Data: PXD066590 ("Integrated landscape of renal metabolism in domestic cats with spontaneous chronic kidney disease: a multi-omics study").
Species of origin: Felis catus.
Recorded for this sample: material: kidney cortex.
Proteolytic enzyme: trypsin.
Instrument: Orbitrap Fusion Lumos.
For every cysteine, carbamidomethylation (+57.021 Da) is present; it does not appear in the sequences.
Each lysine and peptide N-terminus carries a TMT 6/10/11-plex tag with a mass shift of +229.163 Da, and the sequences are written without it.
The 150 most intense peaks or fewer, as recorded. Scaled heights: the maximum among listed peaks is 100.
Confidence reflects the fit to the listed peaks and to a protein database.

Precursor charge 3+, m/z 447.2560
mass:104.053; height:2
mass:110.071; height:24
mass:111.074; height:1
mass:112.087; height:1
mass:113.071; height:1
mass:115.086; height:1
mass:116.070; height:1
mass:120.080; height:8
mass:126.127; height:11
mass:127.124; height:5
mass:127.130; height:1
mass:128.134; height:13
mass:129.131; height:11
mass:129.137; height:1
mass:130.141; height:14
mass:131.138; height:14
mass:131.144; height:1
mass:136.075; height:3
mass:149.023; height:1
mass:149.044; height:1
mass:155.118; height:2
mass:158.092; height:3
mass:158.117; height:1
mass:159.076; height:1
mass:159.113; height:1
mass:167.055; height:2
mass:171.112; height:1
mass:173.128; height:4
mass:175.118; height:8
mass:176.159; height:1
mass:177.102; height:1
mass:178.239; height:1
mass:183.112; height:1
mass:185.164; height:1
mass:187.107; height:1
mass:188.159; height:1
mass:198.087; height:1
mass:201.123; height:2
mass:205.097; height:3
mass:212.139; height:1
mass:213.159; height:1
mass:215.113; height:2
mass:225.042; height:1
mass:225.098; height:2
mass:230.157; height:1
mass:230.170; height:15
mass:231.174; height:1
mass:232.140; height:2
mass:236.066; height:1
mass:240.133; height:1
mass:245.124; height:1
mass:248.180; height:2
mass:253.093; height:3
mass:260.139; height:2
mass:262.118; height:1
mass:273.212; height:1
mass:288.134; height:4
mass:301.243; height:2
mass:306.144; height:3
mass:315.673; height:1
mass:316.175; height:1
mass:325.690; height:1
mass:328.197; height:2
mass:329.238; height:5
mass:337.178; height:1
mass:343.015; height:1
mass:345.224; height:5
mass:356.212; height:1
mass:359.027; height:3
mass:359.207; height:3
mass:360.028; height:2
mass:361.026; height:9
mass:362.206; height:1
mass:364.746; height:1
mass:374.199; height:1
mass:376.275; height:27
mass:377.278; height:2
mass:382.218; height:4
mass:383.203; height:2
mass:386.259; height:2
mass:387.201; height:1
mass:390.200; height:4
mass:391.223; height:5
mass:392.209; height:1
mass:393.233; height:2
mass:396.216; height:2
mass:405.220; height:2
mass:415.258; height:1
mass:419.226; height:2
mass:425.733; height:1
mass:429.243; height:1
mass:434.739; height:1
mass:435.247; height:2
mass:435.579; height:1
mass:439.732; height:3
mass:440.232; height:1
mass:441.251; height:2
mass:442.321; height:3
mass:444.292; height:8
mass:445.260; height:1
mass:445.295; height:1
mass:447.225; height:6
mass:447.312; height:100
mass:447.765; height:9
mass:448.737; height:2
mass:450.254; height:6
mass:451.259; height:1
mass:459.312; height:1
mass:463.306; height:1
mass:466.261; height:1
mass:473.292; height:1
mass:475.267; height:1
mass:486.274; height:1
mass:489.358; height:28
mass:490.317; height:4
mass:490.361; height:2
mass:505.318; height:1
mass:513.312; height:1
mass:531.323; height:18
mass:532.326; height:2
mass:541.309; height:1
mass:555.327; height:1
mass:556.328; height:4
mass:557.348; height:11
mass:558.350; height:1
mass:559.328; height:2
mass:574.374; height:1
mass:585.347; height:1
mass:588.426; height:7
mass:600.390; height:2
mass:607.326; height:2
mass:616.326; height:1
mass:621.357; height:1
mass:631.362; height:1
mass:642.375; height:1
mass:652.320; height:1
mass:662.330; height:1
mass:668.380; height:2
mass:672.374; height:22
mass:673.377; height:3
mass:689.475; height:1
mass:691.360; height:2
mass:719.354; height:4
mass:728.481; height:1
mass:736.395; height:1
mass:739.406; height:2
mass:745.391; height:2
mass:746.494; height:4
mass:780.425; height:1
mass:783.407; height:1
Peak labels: y1 +R at 175.118, y2 +G at 232.140, y3 +I at 345.224, y4 +V at 444.292, y5 +S at 531.323, y6 +H at 668.380, y7 +D at 783.407, y7^2 at 392.209, b1 +V at 329.238, b2 +I at 442.321, b3 +D at 557.348, b4 +D at 672.374, b5^2 +H at 405.220, y1-17 at 158.092, y2-17 at 215.113, y3-17 at 328.197, y5-18 at 513.312, y6-18^2 at 325.690, y7-18^2 at 383.203, b5-18^2 at 396.216, b6-18^2 at 439.732, a1 at 301.243, parent-18^3 at 441.251, Imm-H at 110.071, Imm-R-17 at 112.087, intact tag at 230.170, tag reporter at 126.127, tag reporter at 127.124, tag reporter at 127.130, tag reporter at 128.134, tag reporter at 129.131, tag reporter at 129.137, tag reporter at 130.141, tag reporter at 131.138, tag reporter at 131.144, Imm-H 13C at 111.074, intact tag 13C at 231.174, b6-18^2 13C at 440.232, y4 13C at 445.295, y5 13C at 532.326, b3 13C at 558.350, b4 13C at 673.377
Ranking:
* VIDDHSVIGR - very strong, 99%
Cleavages seen: 9 of 9
Source protein: Tr-type G domain-containing protein (EEFSEC, A0ABI7X2B9)